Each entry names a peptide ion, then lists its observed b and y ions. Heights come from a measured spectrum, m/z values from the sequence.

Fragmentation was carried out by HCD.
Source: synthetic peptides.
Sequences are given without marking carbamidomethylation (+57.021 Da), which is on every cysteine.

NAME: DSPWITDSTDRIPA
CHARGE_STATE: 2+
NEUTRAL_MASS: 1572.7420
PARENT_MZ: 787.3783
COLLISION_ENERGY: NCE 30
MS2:
• 203.066; 20 (b2)
• 300.119; 80 (b3)
• 486.198; 230 (b4)
• 599.282; 90 (b5)
• 672.367; 50 (y6)
• 686.349; 290 (y12(2+))
• 700.330; 30 (b6)
• 759.400; 190 (y7)
• 874.427; 250 (y8)
• 975.474; 999 (y9)
• 1088.558; 450 (y10)
• 1274.638; 130 (y11)
• 1371.690; 20 (y12)

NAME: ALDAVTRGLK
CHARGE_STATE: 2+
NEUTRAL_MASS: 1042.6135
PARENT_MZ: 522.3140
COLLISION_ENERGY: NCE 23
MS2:
• 147.113; 380 (y1)
• 185.128; 609 (b2)
• 260.197; 40 (y2)
• 300.155; 519 (b3)
• 317.218; 100 (y3)
• 371.193; 330 (b4)
• 372.740; 589 (y7(2+))
• 392.719; 40 (b8(2+))
• 430.253; 999 (y8(2+))
• 449.261; 40 (b9(2+))
• 470.261; 150 (b5)
• 473.319; 90 (y4)
• 486.795; 470 (y9(2+))
• 571.309; 20 (b6)
• 574.367; 529 (y5)
• 673.436; 340 (y6)
• 727.410; 60 (b7)
• 744.473; 330 (y7)
• 784.431; 80 (b8)
• 859.500; 959 (y8)
• 897.515; 360 (b9)

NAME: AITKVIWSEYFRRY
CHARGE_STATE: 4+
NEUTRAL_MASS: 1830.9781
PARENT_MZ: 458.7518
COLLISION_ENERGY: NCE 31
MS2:
• 182.081; 400 (y1)
• 185.128; 100 (b2)
• 321.180; 10 (y4(2+))
• 338.182; 40 (y2)
• 402.711; 60 (y5(2+))
• 467.233; 40 (y6(2+))
• 510.749; 340 (y7(2+))
• 513.340; 90 (b5)
• 516.277; 100 (y11(3+))
• 549.960; 170 (y12(3+))
• 587.654; 50 (y13(3+))
• 603.788; 500 (y8(2+))
• 626.424; 40 (b6)
• 660.330; 549 (y9(2+))
• 709.864; 999 (y10(2+))
• 773.912; 100 (y11(2+))
• 824.436; 50 (y12(2+))

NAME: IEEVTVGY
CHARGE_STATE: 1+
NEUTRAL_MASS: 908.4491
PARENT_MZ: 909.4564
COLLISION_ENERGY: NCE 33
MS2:
• 182.081; 50 (y1)
• 239.103; 140 (y2)
• 243.134; 739 (b2)
• 338.171; 70 (y3)
• 372.177; 999 (b3)
• 439.219; 60 (y4)
• 471.245; 180 (b4)
• 572.293; 140 (b5)
• 671.361; 20 (b6)
• 728.383; 20 (b7)

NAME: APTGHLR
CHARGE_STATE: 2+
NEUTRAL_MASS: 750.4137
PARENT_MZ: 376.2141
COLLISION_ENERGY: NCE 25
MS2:
• 169.097; 100 (b2)
• 175.119; 40 (y1)
• 241.645; 20 (y4(2+))
• 270.145; 20 (b3)
• 288.203; 30 (y2)
• 292.169; 90 (y5(2+))
• 340.696; 999 (y6(2+))
• 425.262; 30 (y3)
• 482.283; 220 (y4)
• 583.331; 519 (y5)
• 680.384; 90 (y6)

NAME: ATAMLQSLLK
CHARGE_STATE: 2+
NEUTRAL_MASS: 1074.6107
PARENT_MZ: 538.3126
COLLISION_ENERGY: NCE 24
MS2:
• 147.113; 190 (y1)
• 173.092; 729 (b2)
• 244.129; 160 (b3)
• 260.197; 140 (y2)
• 351.231; 30 (y6(2+))
• 373.281; 40 (y3)
• 375.170; 180 (b4)
• 416.752; 90 (y7(2+))
• 452.270; 300 (y8(2+))
• 460.313; 240 (y4)
• 488.254; 110 (b5)
• 502.794; 210 (y9(2+))
• 588.372; 519 (y5)
• 616.312; 40 (b6)
• 701.456; 859 (y6)
• 703.344; 10 (b7)
• 816.428; 30 (b8)
• 832.496; 599 (y7)
• 903.533; 999 (y8)
• 929.512; 20 (b9)
• 1004.581; 20 (y9)

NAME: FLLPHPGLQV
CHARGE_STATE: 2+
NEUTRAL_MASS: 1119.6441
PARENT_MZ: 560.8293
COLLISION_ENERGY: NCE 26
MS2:
• 118.086; 40 (y1)
• 246.145; 30 (y2)
• 261.160; 999 (b2)
• 374.244; 140 (b3)
• 430.753; 120 (y8(2+))
• 502.290; 90 (b9(2+))
• 513.303; 300 (y5)
• 608.355; 40 (b5)
• 650.362; 100 (y6)
• 747.415; 949 (y7)
• 860.499; 789 (y8)
• 875.514; 70 (b8)
• 973.583; 90 (y9)
• 1003.572; 70 (b9)

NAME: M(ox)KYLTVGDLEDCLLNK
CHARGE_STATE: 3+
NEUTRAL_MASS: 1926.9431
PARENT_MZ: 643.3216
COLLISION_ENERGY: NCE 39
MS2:
• 147.113; 380 (y1)
• 261.156; 999 (y2)
• 276.138; 330 (b2)
• 327.170; 40 (b5(2+))
• 374.240; 500 (y3)
• 439.201; 350 (b3)
• 462.728; 50 (b8(2+))
• 487.324; 210 (y4)
• 519.270; 30 (b9(2+))
• 552.285; 210 (b4)
• 647.354; 240 (y5)
• 653.333; 320 (b5)
• 745.382; 60 (y13(2+))
• 752.401; 130 (b6)
• 762.381; 509 (y6)
• 809.423; 50 (b7)
• 891.424; 400 (y7)
• 924.450; 290 (b8)
• 1004.508; 70 (y8)
• 1037.534; 30 (b9)
• 1119.535; 30 (y9)
• 1176.557; 80 (y10)

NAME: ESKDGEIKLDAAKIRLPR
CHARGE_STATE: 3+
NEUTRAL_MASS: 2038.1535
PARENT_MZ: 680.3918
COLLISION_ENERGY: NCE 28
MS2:
• 175.119; 80 (y1)
• 217.082; 20 (b2)
• 272.172; 40 (y2)
• 345.177; 30 (b3)
• 385.256; 30 (y3)
• 391.772; 20 (y6(2+))
• 427.290; 20 (y7(2+))
• 460.204; 140 (b4)
• 462.809; 759 (y8(2+))
• 517.225; 20 (b5)
• 520.322; 100 (y9(2+))
• 576.864; 270 (y10(2+))
• 640.912; 559 (y11(2+))
• 646.268; 50 (b6)
• 697.454; 629 (y12(2+))
• 759.352; 30 (b7)
• 761.975; 140 (y13(2+))
• 790.486; 999 (y14(2+))
• 827.960; 20 (b15(2+))
• 847.999; 959 (y15(2+))
• 887.447; 10 (b8)
• 912.047; 100 (y16(2+))
• 924.610; 40 (y8)
• 933.028; 10 (b17(2+))
• 1039.637; 10 (y9)
• 1115.558; 70 (b10)

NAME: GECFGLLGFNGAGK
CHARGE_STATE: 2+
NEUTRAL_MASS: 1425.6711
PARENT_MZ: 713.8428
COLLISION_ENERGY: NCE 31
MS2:
• 147.113; 110 (y1)
• 187.071; 230 (b2)
• 204.134; 250 (y2)
• 275.171; 80 (y3)
• 332.193; 240 (y4)
• 347.102; 599 (b3)
• 446.236; 270 (y5)
• 494.170; 20 (b4)
• 551.192; 30 (b5)
• 593.304; 170 (y6)
• 620.811; 50 (y12(2+))
• 650.326; 989 (y7)
• 664.276; 60 (b6)
• 763.410; 829 (y8)
• 876.494; 220 (y9)
• 933.515; 999 (y10)
• 1080.584; 320 (y11)
• 1240.614; 80 (y12)

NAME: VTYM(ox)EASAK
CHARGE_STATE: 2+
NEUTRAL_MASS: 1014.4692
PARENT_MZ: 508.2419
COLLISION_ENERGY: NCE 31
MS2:
• 147.113; 90 (y1)
• 201.123; 430 (b2)
• 218.150; 60 (y2)
• 305.182; 170 (y3)
• 326.652; 20 (y6(2+))
• 364.187; 10 (b3)
• 376.219; 120 (y4)
• 408.184; 420 (y7(2+))
• 458.708; 170 (y8(2+))
• 505.262; 320 (y5)
• 652.297; 629 (y6)
• 815.360; 999 (y7)
• 916.408; 579 (y8)

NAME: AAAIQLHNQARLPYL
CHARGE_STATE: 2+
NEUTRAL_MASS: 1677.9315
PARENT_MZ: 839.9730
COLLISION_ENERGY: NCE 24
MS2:
• 132.102; 12 (y1)
• 214.119; 309 (b3)
• 295.165; 59 (y2)
• 327.203; 262 (b4)
• 392.218; 880 (y3)
• 455.261; 297 (b5)
• 505.302; 238 (y4)
• 556.304; 83 (y9(2+))
• 568.345; 262 (b6)
• 587.826; 309 (b11(2+))
• 612.846; 119 (y10(2+))
• 644.368; 963 (b12(2+))
• 661.403; 262 (y5)
• 676.875; 297 (y11(2+))
• 692.894; 285 (b13(2+))
• 705.404; 321 (b7)
• 732.440; 250 (y6)
• 733.417; 380 (y12(2+))
• 768.936; 369 (y13(2+))
• 774.426; 999 (b14(2+))
• 804.454; 71 (y14(2+))
• 819.447; 202 (b8)
• 860.499; 238 (y7)
• 947.506; 166 (b9)
• 974.542; 595 (y8)
• 1018.543; 202 (b10)
• 1111.601; 868 (y9)
• 1174.644; 226 (b11)
• 1224.685; 428 (y10)
• 1287.728; 654 (b12)
• 1352.743; 321 (y11)
• 1465.827; 36 (y12)